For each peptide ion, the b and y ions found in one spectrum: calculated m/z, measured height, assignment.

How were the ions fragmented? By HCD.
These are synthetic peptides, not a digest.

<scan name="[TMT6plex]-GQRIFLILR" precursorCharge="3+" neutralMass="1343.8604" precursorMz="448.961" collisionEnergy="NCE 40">
<peak_mz>175.119 286.179 287.192 288.203 342.721 401.287 415.250 416.256 472.798 514.371 529.340 529.845 661.440 774.524 831.504 944.588</peak_mz>
<intensity>100 31 16 19 7 25 29 47 42 37 19 10 50 23 5 8</intensity>
<annotation>"y1" "b3^2" "b1" "y2" "b4^2" "y3" "b2" "b5^2" "b6^2" "y4" "b7^2" "y8^2" "y5" "y6" "b5" "b6"</annotation>
</scan>

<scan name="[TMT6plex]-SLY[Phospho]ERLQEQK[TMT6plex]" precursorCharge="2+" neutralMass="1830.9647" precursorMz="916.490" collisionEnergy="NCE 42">
<peak_mz>317.202 376.276 430.286 479.733 504.334 515.814 580.335 600.305 633.377 664.826 673.316 728.855 761.435 802.359 874.520 958.460 1030.621 1328.645 1456.703</peak_mz>
<intensity>81 100 71 3 60 19 6 5 32 5 25 5 32 24 32 10 15 7 8</intensity>
<annotation>"b1" "y1" "b2" "b5^2" "y2" "y6^2" "y7^2" "b7^2" "y3" "b8^2" "b3" "b9^2" "y4" "b4" "y5" "b5" "y6" "b8" "b9"</annotation>
</scan>

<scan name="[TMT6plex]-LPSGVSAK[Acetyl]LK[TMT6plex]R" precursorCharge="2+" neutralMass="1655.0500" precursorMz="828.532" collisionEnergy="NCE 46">
<peak_mz>175.119 343.254 440.307 527.339 532.377 584.361 645.461 683.429 770.461 815.566 886.604 973.636 1072.704 1129.725 1216.757 1313.810</peak_mz>
<intensity>74 100 4 3 12 12 5 5 7 4 4 7 5 4 5 22</intensity>
<annotation>"y1" "b1" "b2" "b3" "y2" "b4" "y3" "b5" "b6" "y4" "y5" "y6" "y7" "y8" "y9" "y10"</annotation>
</scan>

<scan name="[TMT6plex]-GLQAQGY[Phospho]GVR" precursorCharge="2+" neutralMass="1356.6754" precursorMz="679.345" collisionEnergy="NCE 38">
<peak_mz>175.119 274.187 287.192 331.209 400.276 528.334 574.238 599.371 631.260 727.430 759.319 784.451 830.356 958.414 1027.481 1071.498 1084.503 1183.571</peak_mz>
<intensity>100 7 45 10 41 49 3 28 15 25 1 16 16 1 6 5 11 14</intensity>
<annotation>"y1" "y2" "b1" "y3" "b2" "b3" "y4" "b4" "y5" "b5" "y6" "b6" "y7" "y8" "b7" "y9" "b8" "b9"</annotation>
</scan>

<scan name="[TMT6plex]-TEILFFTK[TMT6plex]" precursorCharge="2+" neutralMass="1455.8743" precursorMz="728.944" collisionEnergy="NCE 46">
<peak_mz>331.218 376.276 460.260 477.323 573.345 624.392 686.429 771.460 833.497 884.544 980.565</peak_mz>
<intensity>25 18 100 15 45 10 25 7 7 3 1</intensity>
<annotation>"b1" "y1" "b2" "y2" "b3" "y3" "b4" "y4" "b5" "y5" "b6"</annotation>
</scan>

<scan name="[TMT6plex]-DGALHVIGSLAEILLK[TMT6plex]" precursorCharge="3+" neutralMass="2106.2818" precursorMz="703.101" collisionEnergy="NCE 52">
<peak_mz>345.197 362.203 376.276 402.219 411.737 468.279 473.256 489.360 496.790 586.340 602.444 715.528 723.399 822.467</peak_mz>
<intensity>4 43 17 9 9 1 63 12 2 100 6 2 11 1</intensity>
<annotation>"b1" "b5^2" "y1" "b2" "b6^2" "b7^2" "b3" "y2" "b8^2" "b4" "y3" "y4" "b5" "b6"</annotation>
</scan>

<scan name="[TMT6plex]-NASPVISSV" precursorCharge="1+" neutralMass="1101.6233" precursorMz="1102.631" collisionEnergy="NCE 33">
<peak_mz>205.118 292.150 344.213 405.234 415.250 502.282 599.335 601.356 688.388 698.403 811.488 898.520 985.552</peak_mz>
<intensity>2 1 28 3 47 100 4 10 1 66 41 16 6</intensity>
<annotation>"y2" "y3" "b1" "y4" "b2" "b3" "b4" "y6" "y7" "b5" "b6" "b7" "b8"</annotation>
</scan>

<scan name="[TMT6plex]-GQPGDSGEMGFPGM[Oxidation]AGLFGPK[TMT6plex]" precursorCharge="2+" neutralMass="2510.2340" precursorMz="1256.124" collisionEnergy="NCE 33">
<peak_mz>287.192 376.276 415.250 473.328 512.303 530.350 569.324 677.418 684.351 771.383 790.502 828.405 847.524 918.561 957.448 1088.488 1145.509 1219.671 1292.578</peak_mz>
<intensity>21 19 98 59 2 93 5 51 100 11 9 5 23 15 25 13 18 23 42</intensity>
<annotation>"b1" "y1" "b2" "y2" "b3" "y3" "b4" "y4" "b5" "b6" "y5" "b7" "y6" "y7" "b8" "b9" "b10" "y10" "b11"</annotation>
</scan>

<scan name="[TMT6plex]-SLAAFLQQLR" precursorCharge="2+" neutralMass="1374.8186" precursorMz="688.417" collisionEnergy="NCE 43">
<peak_mz>175.119 288.203 317.202 416.262 430.286 501.323 544.320 572.361 657.404 719.429 804.473 832.513 875.510 946.547 960.572 1059.631 1088.630</peak_mz>
<intensity>57 12 54 8 37 53 5 100 10 98 15 30 19 25 15 19 4</intensity>
<annotation>"y1" "y2" "b1" "y3" "b2" "b3" "y4" "b4" "y5" "b5" "y6" "b6" "y7" "y8" "b7" "y9" "b8"</annotation>
</scan>

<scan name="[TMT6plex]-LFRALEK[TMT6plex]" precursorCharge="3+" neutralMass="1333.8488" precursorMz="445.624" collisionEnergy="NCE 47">
<peak_mz>323.716 343.254 359.234 376.276 415.776 423.274 480.297 490.323 496.808 505.318 618.402 646.424 689.440</peak_mz>
<intensity>26 100 5 60 4 3 4 43 4 47 15 3 18</intensity>
<annotation>"b3^2" "b1" "b4^2" "y1" "b5^2" "y5^2" "b6^2" "b2" "y6^2" "y2" "y3" "b3" "y4"</annotation>
</scan>

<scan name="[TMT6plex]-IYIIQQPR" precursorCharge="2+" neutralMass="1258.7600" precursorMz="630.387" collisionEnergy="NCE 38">
<peak_mz>175.119 272.172 343.254 400.230 506.318 528.289 619.402 641.373 732.486 754.457 860.544 917.520 988.603</peak_mz>
<intensity>19 36 74 12 67 13 100 25 58 22 34 86 12</intensity>
<annotation>"y1" "y2" "b1" "y3" "b2" "y4" "b3" "y5" "b4" "y6" "b5" "y7" "b6"</annotation>
</scan>

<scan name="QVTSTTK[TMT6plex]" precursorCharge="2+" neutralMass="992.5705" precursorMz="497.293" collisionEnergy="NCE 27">
<peak_mz>228.134 329.182 376.276 477.323 578.371 665.403 766.451</peak_mz>
<intensity>40 13 45 51 41 35 100</intensity>
<annotation>"b2" "b3" "y1" "y2" "y3" "y4" "y5"</annotation>
</scan>

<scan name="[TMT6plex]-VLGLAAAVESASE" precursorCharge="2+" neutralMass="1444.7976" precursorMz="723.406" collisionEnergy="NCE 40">
<peak_mz>148.060 235.092 306.130 329.239 442.323 499.344 612.428 683.465 754.502 825.540 924.608 1053.651</peak_mz>
<intensity>18 36 2 19 15 25 52 99 93 100 9 4</intensity>
<annotation>"y1" "y2" "y3" "b1" "b2" "b3" "b4" "b5" "b6" "b7" "b8" "b9"</annotation>
</scan>